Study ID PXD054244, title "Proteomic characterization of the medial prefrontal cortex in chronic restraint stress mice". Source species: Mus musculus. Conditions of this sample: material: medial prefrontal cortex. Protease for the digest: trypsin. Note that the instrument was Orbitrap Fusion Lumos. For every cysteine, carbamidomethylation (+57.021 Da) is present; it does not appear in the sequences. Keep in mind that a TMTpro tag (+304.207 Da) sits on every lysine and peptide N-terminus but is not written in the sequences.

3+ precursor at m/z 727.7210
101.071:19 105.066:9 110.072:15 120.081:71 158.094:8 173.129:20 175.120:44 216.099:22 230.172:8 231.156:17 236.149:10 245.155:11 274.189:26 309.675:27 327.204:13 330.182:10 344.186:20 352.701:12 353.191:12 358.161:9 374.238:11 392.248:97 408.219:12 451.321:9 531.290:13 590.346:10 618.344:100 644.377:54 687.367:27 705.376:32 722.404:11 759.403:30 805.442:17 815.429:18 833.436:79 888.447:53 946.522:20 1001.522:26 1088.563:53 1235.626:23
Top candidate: SPESQLFSIEDIQEVR, probability 99%
Modified residues: only the fixed ones
Monoisotopic mass: 2180.1286 Da
Precursor error: +5.8 ppm
Bond coverage: 13 of 15
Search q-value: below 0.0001
Organism: Mus musculus
Neutral mass: 2180.141 Da
Residues the ladder does not order: P2-E3, Q13-E14
Marked peaks:
101.071 19 Q immonium
105.066 9 n/a
110.072 15 n/a
120.081 71 F immonium
158.094 8 y1-NH3
173.129 20 n/a
175.120 44 y1
216.099 22 int SQ
230.172 8 n/a
231.156 17 n/a
236.149 10 n/a
245.155 11 n/a
274.189 26 y2
309.675 27 n/a
327.204 13 n/a
330.182 10 n/a
344.186 20 n/a
352.701 12 n/a
353.191 12 n/a
358.161 9 int IED
374.238 11 n/a
392.248 97 b1
408.219 12 n/a
451.321 9 n/a
531.290 13 y4
590.346 10 a3
618.344 100 b3
644.377 54 y5
687.367 27 b4-H2O
705.376 32 b4
722.404 11 n/a
759.403 30 y6
805.442 17 a5
815.429 18 b5-H2O
833.436 79 b5
888.447 53 y7
946.522 20 b6
1001.522 26 y8
1088.563 53 y9
1235.626 23 y10